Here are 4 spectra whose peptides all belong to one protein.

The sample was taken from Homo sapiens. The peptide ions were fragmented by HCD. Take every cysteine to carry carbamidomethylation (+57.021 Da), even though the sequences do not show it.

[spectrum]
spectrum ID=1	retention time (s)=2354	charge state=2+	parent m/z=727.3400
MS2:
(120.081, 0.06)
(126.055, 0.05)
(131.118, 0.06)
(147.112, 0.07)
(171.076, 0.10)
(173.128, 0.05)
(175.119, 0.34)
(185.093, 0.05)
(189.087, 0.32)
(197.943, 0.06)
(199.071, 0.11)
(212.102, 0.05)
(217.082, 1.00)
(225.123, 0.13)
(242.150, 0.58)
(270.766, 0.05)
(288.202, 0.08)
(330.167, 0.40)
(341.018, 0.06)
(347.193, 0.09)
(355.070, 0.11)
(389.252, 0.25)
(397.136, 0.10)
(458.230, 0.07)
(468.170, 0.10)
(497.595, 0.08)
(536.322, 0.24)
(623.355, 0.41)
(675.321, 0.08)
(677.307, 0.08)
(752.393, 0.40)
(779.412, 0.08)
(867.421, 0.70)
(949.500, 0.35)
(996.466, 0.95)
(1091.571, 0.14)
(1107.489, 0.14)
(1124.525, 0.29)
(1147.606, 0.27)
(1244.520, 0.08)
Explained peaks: imm F 120.081; y1 175.119; a2 189.087; b2-H2O 199.071; b2 217.082; internal-LQ 242.150; y2 288.202; b3 330.167; y3 389.252; b4 458.230; y4 536.322; y5 623.355; y11-NH3++ 675.321; y6 752.393; y7 867.421; y8 996.466; y9-NH3 1107.489; y9 1124.525
Putative peptide: SELQEDESFTLR
Match confidence: 99%

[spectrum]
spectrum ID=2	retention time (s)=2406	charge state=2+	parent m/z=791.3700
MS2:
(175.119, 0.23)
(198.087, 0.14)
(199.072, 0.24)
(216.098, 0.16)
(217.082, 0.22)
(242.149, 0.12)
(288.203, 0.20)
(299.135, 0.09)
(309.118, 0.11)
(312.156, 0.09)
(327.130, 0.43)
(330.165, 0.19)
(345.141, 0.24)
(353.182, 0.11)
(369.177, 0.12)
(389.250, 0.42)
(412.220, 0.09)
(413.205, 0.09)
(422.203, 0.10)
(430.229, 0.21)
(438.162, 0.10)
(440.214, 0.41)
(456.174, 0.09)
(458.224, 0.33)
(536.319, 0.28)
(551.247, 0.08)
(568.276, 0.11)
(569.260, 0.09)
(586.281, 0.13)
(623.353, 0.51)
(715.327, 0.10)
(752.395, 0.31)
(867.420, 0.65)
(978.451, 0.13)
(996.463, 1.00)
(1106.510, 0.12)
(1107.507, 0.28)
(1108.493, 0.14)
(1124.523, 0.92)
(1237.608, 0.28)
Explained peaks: y1 175.119; b3-H2O 198.087; internal-SE-H2O 199.072; b3 216.098; internal-SE 217.082; internal-LQ 242.149; y2 288.203; internal-SEL-H2O 312.156; b4-H2O 327.130; internal-SEL 330.165; b4 345.141; y3 389.250; a5 430.229; b5-H2O 440.214; b5 458.224; y4 536.319; b6-H2O 568.276; b6-NH3 569.260; b6 586.281; y5 623.353; b7 715.327; y6 752.395; y7 867.420; y8-H2O 978.451; y8 996.463; y9-H2O 1106.510; y9 1124.523; y10 1237.608
Putative peptide: GASELQEDESFTLR
Match confidence: 99%

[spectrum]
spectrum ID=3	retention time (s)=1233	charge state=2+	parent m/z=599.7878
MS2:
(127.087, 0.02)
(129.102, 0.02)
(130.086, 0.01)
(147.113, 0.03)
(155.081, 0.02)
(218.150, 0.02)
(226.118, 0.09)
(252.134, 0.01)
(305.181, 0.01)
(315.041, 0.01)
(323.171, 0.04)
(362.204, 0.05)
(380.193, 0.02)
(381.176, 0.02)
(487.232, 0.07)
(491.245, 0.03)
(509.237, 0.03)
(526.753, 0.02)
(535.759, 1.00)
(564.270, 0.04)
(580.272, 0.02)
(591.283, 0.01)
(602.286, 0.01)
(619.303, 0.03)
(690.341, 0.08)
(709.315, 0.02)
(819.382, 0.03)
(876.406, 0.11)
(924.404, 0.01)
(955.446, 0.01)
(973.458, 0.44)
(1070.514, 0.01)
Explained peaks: internal-GP-CO 127.087; y1-H2O 129.102; y1-NH3 130.086; y1 147.113; internal-GP 155.081; y2 218.150; b3 226.118; internal-GPP 252.134; y3 305.181; b4 323.171; y4 362.204; b5 380.193; internal-PPGE 381.176; y10++ 487.232; y5 491.245; b6 509.237; y11-H2O++ 526.753; y11++ 535.759; y12++ 564.270; b7 580.272; y6 619.303; y7 690.341; y8 819.382; y9 876.406; y10-H2O 955.446; y10 973.458; y11 1070.514
Putative peptide: AGPPGEAQEGSAK
Match confidence: 99%

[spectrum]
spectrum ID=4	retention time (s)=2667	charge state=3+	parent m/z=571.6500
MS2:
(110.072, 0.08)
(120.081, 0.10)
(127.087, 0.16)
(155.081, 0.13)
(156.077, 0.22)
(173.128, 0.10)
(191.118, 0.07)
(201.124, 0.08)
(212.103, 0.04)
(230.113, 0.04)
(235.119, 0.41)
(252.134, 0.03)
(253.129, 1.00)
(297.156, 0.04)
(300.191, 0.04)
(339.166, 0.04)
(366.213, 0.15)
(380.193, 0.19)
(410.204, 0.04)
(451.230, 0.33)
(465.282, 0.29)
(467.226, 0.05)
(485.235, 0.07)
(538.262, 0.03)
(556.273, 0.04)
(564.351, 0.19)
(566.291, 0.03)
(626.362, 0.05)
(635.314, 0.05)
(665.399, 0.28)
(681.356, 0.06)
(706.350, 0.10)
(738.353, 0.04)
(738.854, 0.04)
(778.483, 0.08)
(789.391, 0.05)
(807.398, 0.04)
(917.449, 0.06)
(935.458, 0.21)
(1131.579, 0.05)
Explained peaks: imm H 110.072; a2 127.087; b2 155.081; y1 156.077; internal-TV-CO 173.128; internal-TV 201.124; internal-TQ-H2O 212.103; internal-TQ 230.113; y2-H2O 235.119; b3 252.134; y2 253.129; internal-PGAA 297.156; internal-TVV 300.191; y3 366.213; b5 380.193; b6 451.230; y4 465.282; internal-PSATQ 485.235; y5 564.351; b8 635.314; y6 665.399; b9 706.350; y7 778.483; b10-H2O 789.391; b10 807.398; b11-H2O 917.449; b11 935.458; b13-H2O 1131.579
Putative peptide: GPPGAAPSATQITVVLPH
Match confidence: 99%

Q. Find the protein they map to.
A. LLGL scribble cell polarity complex component 2 (LLGL2, Q6P1M3).

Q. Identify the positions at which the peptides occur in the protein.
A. GASELQEDESFTLR (107-120), SELQEDESFTLR (109-120), GPPGAAPSATQITVVLPH (121-138), AGPPGEAQEGSAK (670-682).

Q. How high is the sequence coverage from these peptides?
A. The peptides cover 45 of the 1020 residues, i.e. 4%.